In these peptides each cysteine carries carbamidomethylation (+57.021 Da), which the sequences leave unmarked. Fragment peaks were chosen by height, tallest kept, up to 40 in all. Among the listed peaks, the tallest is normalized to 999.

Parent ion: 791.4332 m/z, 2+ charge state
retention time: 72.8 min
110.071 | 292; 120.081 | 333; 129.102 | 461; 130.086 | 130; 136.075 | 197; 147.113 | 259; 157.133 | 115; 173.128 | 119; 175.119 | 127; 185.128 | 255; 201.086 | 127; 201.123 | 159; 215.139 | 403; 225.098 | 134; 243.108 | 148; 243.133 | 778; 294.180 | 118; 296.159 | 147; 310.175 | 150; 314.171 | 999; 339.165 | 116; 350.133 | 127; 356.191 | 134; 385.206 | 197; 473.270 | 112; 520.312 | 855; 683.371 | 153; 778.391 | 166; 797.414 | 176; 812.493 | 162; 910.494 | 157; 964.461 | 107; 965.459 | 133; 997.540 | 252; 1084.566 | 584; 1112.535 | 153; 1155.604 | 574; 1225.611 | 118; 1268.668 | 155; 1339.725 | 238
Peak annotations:
mz,ion
147.113,y1 +K
310.175,y2 +Y
520.312,y4 +PL
683.371,y5 +Y
797.414,y6 +N
910.494,y7 +L
997.540,y8 +S
1084.566,y9 +S
1155.604,y10 +A
1339.725,y12 +AL
243.133,b2 +IE
314.171,b3 +A
129.102,y1-H2O
130.086,y1-NH3
296.159,b3-H2O
215.139,a2
157.133,int AL-CO
173.128,int SL-CO
185.128,int AL
201.086,int EA
201.123,int SL
385.206,int EALA
136.075,Imm-Y
Suggested sequence: IEALASSLNYPLYK
Estimated confidence: 0.99
Elemental formula: C74H116N16O22
Monoisotopic mass: 1580.8450 Da
Precursor error: +4.3 ppm
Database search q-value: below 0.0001
Source protein: CAAX prenyl protease (A0A7M7QMY4)
Residues: 249-262
Neutral mass: 1580.852 Da
Residues the ladder does not order: I1-E2, P11-L12

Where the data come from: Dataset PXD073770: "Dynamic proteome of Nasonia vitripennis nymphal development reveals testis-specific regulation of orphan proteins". The sample analysed here came from Nasonia vitripennis. Enzyme used for proteolysis: trypsin. The experiment used Q Exactive HF as its mass spectrometer.